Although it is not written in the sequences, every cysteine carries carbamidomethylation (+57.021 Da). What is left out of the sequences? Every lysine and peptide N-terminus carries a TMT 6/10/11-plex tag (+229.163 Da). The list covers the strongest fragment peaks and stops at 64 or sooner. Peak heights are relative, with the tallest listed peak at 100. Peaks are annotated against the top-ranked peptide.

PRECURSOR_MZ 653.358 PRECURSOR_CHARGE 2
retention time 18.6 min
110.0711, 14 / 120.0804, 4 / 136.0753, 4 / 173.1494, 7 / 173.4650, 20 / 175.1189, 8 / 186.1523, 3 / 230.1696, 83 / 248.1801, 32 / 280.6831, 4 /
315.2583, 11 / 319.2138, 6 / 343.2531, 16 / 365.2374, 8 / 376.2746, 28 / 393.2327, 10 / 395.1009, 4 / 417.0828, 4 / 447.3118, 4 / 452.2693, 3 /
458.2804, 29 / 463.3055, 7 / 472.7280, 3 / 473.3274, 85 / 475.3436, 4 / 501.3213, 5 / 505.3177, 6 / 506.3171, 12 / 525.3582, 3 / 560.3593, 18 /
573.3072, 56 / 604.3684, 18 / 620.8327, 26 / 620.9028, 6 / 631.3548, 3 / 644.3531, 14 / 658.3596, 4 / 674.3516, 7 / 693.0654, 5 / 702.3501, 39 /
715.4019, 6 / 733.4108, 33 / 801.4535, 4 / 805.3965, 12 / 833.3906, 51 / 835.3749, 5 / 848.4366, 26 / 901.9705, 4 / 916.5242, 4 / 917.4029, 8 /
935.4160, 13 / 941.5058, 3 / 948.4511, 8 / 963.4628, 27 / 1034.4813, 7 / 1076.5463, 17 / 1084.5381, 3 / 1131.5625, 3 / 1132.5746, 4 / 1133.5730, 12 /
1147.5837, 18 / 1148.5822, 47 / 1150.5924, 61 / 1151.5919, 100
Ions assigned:
y1: 376.2746
y2: 473.3274
y3: 604.3684
y4: 733.4108
y5: 848.4366
y6: 963.4628
b1: 343.2531
b2: 458.2804
b3: 573.3072
b4: 702.3501
b5: 833.3906
y4-H2O: 715.4019
a1: 315.2583
a4: 674.3516
a5: 805.3965
precursor-H2O 2+: 644.3531
tag ion: 230.1696
Best hit: LDDEMPK (99%)
Modified residues: only the fixed ones | Theoretical neutral mass: 1304.7052 Da | Matched intensity: 49% | Source protein: Oxidoreductase-like protein (CTHT_0032850, G0S5G2) | Taxon: Chaetomium thermophilum | Order not shown by the fragments: none

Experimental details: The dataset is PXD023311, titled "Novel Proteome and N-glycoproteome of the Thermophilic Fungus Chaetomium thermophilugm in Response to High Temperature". The sample comes from Thermochaetoides thermophila. The sample: strain: CGMCC 3.17990; material: mycelium; medium: CCM medium; time: 3 days growth; temperature: 30, 50 and 55 °C mixed in one TMT set; fraction: 4. Enzyme: trypsin. Precursors were fragmented using HCD; instrument: Q Exactive Plus.